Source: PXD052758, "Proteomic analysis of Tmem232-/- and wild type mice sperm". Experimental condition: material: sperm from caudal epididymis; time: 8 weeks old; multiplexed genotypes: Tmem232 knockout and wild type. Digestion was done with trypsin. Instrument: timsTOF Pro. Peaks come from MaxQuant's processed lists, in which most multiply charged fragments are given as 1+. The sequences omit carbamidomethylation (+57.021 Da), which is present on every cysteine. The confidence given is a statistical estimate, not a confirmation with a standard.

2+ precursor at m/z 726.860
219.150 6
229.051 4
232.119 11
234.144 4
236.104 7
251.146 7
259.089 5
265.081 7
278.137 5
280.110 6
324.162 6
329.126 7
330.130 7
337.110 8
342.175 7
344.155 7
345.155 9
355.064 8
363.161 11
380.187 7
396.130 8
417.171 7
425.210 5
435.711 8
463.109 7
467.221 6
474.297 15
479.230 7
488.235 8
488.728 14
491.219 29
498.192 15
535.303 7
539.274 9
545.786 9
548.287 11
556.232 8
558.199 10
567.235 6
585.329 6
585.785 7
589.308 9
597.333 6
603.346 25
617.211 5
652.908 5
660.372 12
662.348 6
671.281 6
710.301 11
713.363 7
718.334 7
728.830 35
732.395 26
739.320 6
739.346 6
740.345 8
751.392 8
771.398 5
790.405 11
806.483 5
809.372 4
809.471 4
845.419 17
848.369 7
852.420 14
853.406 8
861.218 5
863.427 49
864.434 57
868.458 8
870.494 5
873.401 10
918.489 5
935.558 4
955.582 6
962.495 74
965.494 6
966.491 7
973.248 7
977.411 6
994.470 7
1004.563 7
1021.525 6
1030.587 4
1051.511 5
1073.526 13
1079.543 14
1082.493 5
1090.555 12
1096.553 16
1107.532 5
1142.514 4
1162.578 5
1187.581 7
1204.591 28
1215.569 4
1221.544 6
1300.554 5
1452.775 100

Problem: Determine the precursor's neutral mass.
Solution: 1451.705 Da, the result of (m/z minus 1.00728) times 2.

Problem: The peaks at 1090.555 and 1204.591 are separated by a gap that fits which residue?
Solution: The spacing of 114.036 matches asparagine (N), whose residue mass is 114.043.

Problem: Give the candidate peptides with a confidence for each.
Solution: FTNQVMEEVLSR, firm, 99%

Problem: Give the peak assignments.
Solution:
internal-NQV 342.175
internal-TNQ 344.155
b3-H2O 345.155
b3 363.161
y4 474.297
b4 491.219
y9(2+) 545.786
y5-H2O 585.329
y5 603.346
precursor-NH3(2+) 718.334
y6 732.395
y7-H2O 845.419
y7 863.427
y8 962.495
y9-NH3 1073.526
y9 1090.555
y10-NH3 1187.581
y10 1204.591

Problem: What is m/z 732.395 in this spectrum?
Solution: Ion y6 is the peak at m/z 732.395: the last 6 residues (EEVLSR), charge 1+.

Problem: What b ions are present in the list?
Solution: b3 and b4.